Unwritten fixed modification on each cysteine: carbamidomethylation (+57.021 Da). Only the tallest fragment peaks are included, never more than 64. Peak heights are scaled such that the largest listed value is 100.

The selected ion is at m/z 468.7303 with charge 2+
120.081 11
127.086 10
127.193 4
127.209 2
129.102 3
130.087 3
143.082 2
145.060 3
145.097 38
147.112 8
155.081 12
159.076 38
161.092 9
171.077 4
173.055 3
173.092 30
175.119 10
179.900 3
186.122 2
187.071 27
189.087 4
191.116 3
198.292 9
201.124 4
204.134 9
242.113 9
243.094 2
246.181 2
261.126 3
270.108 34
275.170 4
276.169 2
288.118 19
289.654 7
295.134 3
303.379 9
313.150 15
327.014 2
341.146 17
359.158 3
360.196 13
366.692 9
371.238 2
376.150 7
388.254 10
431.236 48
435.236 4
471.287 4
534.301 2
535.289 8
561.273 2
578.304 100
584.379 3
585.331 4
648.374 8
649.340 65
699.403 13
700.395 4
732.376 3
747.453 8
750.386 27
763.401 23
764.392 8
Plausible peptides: {"DATAFANAR": "near certain, 99%"}
Modified residues: none
Molecular formula: C39H61N13O14
Bonds covered: 6 of 8
Protein: Dolichyl-diphosphooligosaccharide--protein glycosyltransferase subunit 1 (RPN1, A0A2B4RMX0)
Protein positions: 463-471
Organism: Stylophora pistillata
Observed mass: 935.446 Da
Matched peaks: 120.081 imm(F); 159.076 a2+; 175.119 y1+; 187.071 b2+; 270.108 b3-H2O+; 288.118 b3+; 289.654 y5++; 341.146 b4-H2O+; 359.158 b4+; 360.196 y3+; 366.692 y7-H2O++; 431.236 y4+; 561.273 y5-NH3+; 578.304 y5+; 649.340 y6+; 732.376 y7-H2O+; 750.386 y7+
Another precursor seems to contribute: ATDIM(ox)LAGK (2+), giving 147.112 y1+; 173.092 b2+; 204.134 y2+; 275.170 y3+; 388.254 y4+; 535.289 y5+; 648.374 y6+; 763.401 y7+

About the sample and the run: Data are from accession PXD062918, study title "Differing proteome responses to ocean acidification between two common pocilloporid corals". Source organism: Stylophora pistillata. Experimental condition: material: whole body tissue; treatment: seawater pCO2 ~480 ppm (control); time: 62 days; medium: seawater at 28 C; method: Q Exactive HF, label-free. Proteolysis was carried out with trypsin. How were the ions fragmented? By HCD.